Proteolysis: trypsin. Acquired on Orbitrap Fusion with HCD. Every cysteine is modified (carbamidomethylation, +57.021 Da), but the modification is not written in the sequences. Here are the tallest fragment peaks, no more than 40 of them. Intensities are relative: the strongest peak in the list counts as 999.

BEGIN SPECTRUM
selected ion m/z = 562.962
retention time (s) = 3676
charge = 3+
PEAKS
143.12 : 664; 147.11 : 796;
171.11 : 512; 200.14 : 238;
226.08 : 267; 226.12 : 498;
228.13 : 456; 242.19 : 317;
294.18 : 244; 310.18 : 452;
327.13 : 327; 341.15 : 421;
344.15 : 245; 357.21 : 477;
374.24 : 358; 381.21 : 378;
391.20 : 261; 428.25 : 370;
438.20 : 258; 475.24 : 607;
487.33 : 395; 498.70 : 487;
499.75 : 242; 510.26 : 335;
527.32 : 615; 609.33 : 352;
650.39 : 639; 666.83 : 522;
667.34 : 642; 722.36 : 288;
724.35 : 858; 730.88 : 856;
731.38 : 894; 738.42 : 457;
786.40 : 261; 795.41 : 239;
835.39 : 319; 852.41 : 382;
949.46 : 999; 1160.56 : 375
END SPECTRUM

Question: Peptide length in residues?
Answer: Peptide length = 15 residues.

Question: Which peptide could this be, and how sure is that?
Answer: VAIKDPNPQDVEAYK, very strong, 99%

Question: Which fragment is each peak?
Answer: a2 = 143.12; y1 = 147.11; b2 = 171.11; int(PQ) = 226.12; int(IK) = 242.19; y2 = 310.18; int(DPN) = 327.13; int(PQD) = 341.15; int(DVE) = 344.15; int(IKD) = 357.21; y3 = 381.21; int(AIKD) = 428.25; y8^2+ = 475.24; y4 = 510.26; b5 = 527.32; y5 = 609.33; y6 = 724.35; b7 = 738.42; y7-NH3 = 835.39; y7 = 852.41; y8 = 949.46; y10 = 1160.56